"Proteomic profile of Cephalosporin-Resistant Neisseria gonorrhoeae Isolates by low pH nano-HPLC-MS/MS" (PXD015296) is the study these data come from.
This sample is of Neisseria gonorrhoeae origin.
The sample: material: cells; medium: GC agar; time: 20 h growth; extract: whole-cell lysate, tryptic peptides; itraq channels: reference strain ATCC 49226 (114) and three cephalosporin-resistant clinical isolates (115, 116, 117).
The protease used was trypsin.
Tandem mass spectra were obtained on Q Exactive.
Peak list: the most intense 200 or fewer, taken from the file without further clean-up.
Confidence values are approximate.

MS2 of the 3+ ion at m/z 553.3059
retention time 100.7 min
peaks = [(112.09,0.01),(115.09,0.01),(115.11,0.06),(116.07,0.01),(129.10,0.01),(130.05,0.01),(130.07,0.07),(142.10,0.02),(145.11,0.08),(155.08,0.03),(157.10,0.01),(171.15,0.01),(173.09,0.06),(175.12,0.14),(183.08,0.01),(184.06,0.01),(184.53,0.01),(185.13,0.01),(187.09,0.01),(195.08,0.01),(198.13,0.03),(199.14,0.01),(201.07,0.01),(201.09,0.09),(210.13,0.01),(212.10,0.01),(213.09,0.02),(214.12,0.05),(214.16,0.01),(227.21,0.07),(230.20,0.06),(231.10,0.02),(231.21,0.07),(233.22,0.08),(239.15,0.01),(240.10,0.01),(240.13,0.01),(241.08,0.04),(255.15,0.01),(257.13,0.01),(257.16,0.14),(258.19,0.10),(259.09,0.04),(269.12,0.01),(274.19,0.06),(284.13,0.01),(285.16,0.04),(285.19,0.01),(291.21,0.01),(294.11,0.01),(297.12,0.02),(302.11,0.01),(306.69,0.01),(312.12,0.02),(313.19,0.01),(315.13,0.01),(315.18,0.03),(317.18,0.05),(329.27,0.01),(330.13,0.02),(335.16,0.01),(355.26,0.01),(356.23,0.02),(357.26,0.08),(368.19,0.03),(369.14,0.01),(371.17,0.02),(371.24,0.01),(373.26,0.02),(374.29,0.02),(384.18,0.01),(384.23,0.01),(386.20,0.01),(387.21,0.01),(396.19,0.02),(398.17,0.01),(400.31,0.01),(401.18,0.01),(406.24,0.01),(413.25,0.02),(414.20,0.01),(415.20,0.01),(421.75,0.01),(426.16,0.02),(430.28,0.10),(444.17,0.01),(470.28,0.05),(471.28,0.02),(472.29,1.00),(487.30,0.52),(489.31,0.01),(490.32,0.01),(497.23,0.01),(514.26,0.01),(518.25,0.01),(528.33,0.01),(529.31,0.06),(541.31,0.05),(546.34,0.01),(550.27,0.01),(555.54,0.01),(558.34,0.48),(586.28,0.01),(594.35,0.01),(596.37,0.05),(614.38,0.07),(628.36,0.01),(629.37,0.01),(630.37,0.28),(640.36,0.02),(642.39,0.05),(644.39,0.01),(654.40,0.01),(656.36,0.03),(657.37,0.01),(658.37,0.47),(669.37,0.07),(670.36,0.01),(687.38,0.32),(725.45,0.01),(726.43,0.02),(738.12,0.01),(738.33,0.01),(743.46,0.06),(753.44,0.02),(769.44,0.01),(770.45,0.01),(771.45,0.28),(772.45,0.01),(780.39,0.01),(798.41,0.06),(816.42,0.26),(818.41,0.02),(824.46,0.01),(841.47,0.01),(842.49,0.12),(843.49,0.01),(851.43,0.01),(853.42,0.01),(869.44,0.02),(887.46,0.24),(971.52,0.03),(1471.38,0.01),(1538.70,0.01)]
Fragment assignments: R-NH3 immonium = 112.09, reporter ion = 115.11, int. GV-CO = 129.10, tag ion = 145.11, int. GV = 157.10, int. VV-CO = 171.15, int. AE-CO = 173.09, y1 = 175.12, int. AE-H2O = 183.08, int. LA = 185.13, int. VV = 199.14, int. AE = 201.09, int. GGV = 214.12, a1 = 230.20, int. EE-CO = 231.10, int. EE-H2O = 241.08, y2-NH3 = 257.16, b1 = 258.19, int. EE = 259.09, y2 = 274.19, int. AGGV = 285.16, int. DW = 302.11, int. AEE-H2O = 312.12, int. GGVV = 313.19, int. EAGG = 315.13, a2 = 329.27, int. AEE = 330.13, y3-NH3 = 356.23, b2 = 357.26, y3 = 373.26, int. VDW = 401.18, y4-NH3 = 413.25, int. DWL = 415.20, y4 = 430.28, b3 = 472.29, y5 = 487.30, int. VDWL = 514.26, y6-NH3 = 541.31, y6 = 558.34, a4 = 630.37, b4 = 658.37, y7-H2O = 669.37, y7-H2O M+1 = 670.36, y7 = 687.38, a5 = 743.46, b5-H2O = 753.44, b5 = 771.45, b5 M+1 = 772.45, y8-H2O = 798.41, y8 = 816.42, b6 = 842.49, b6 M+1 = 843.49, y9-H2O = 869.44, y9 = 887.46, b7 = 971.52
Peptide: (itraq4)-IVDWLAEEAGGVVR
Conf.: 0.99
Close rivals: none
Molecular formula: C72[13C]3H120N19[15N]O22
Share of listed intensity explained: 80%
Bond coverage: 13 of 13
From protein: Adenylosuccinate synthetase (purA, Q5F9J5)
Position in protein: 20-33
Stretches of unproven order: none